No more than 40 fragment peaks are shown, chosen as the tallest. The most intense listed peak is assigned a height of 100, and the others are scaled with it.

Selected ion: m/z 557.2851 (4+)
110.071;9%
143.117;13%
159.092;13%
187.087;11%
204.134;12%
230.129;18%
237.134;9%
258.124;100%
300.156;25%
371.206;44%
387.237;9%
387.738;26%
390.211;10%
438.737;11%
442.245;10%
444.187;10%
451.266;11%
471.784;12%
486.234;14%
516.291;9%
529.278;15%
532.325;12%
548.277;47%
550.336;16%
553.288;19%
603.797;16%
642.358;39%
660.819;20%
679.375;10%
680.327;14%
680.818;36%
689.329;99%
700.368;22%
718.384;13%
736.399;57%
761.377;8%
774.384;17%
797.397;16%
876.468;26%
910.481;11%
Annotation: 110.071 = imm H; 237.134 = b2+; 300.156 = int(EGI); 390.211 = y6++; 438.737 = y7++; 451.266 = b4+; 532.325 = b5-H2O+; 550.336 = b5+; 603.797 = y10++; 642.358 = y5+; 660.819 = y11++; 679.375 = b6+; 680.327 = y12-H2O++; 680.818 = y12-NH3++; 689.329 = y12++; 718.384 = b7-H2O+; 736.399 = b7+; 774.384 = y14++; 876.468 = y7+
Peptide call: HVITVEGIGNTDNPHPLQER
Confidence: firm, 99%
Alternative assignments: -
Theoretical neutral mass: 2225.1189 Da; Error: -3.4 ppm; Backbone bonds with an ion: 11 of 19; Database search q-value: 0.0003; Precursor neutral mass: 2225.111 Da; Order not shown by the fragments: H1-V2, I3-T4, T11-N13, P16-R20

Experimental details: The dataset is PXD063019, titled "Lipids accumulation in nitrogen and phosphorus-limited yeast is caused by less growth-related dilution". The study covers Yarrowia lipolytica and Rhodotorula toruloides. Conditions of this sample: strain: IFO0880; material: cells; method: label-free data-dependent acquisition, Orbitrap Fusion Lumos. The digest was prepared with trypsin. Ions fragmented via HCD.